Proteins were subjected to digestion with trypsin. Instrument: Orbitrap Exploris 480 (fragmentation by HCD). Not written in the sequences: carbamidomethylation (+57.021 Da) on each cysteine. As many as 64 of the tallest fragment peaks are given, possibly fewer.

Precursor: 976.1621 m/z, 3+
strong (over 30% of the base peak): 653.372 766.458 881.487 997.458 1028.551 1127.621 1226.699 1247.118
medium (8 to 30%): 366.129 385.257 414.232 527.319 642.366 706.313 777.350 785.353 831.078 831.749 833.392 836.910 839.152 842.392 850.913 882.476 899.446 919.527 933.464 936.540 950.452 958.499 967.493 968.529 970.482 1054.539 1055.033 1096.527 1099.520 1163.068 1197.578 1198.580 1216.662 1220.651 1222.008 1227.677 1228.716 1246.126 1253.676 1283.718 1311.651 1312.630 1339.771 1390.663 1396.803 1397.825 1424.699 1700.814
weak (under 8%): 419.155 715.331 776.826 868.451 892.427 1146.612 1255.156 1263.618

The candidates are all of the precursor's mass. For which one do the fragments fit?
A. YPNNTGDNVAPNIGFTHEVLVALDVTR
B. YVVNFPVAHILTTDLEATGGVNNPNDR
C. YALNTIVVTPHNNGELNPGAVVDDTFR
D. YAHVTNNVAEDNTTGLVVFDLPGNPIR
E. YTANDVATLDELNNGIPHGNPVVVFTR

The answer is D.

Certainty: 99%
Marked peaks:
y(3) 385.257
y(6) 653.372
y(7) 766.458
y(8) 881.487
y(9) 1028.551
y(10) 1127.621
y(11) 1226.699
y(12) 1339.771
y(13) 1396.803
b(8) 899.446
b(9) 970.482
b(10) 1099.520
b(13)++ 715.331
b(16) 1700.814
b(16)++ 850.913
y(20)-H2O++ 1055.033
b(13)-H2O++ 706.313
b(15)-H2O++ 785.353
b(16)-NH3++ 842.392
b(25)-NH3++ 1311.651